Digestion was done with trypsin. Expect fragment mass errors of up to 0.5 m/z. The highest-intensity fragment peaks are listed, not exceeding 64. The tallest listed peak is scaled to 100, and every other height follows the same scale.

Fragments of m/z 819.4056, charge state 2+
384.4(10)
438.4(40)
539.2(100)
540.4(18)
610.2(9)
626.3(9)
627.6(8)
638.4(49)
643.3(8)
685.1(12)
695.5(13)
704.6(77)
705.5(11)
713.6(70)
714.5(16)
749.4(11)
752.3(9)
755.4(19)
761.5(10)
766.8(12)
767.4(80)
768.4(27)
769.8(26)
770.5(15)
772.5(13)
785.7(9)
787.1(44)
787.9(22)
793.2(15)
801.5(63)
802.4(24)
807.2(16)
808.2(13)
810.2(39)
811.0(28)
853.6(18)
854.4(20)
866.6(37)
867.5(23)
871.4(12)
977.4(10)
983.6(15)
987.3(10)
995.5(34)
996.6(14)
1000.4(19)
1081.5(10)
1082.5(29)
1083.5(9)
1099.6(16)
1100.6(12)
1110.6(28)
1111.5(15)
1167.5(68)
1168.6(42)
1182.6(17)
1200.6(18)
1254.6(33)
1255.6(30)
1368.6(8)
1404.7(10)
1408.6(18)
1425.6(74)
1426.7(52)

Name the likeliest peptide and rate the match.
VIGNSGDEVEVTGFSK
Estimated confidence: almost certain

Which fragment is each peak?
y5 (539.2), y7 (767.4), y14 (1425.6), y14^2+ (713.6), y11 (1167.5), y14 iso1 (1426.7), y6 (638.4), y11 iso1 (1168.6), y4 (438.4), p-H2O^2+ (810.2), y8 (866.6), y9 (995.5), y12 (1254.6), y12 iso1 (1255.6), b11-NH3 (1082.5), y10 (1110.6), y7 iso1 (768.4), y15^2+ (769.8), y8 iso1 (867.5), b9-NH3 (854.4), b8-NH3 (755.4), b10 (1000.4), y14-NH3 (1408.6), b12 (1200.6), y5 iso1 (540.4), b12-H2O (1182.6), b11 (1099.6), y10 iso1 (1111.5), b10-NH3 (983.6), y9 iso1 (996.6), b8 (772.5), y13^2+ (685.1), b11 iso1 (1100.6), b9 (871.4), y7-H2O (749.4), b14 (1404.7), b11-H2O (1081.5), b4 (384.4), b7-NH3 (626.3), b11-NH3 iso1 (1083.5), y13 (1368.6), b7 (643.3)

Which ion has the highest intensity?
m/z 539.2: y5, the last 5 residues (TGFSK), charge 1+.

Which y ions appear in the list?
y4, y5, y6, y7, y8, y9, y10, y11, y12, y13, y14 and y15.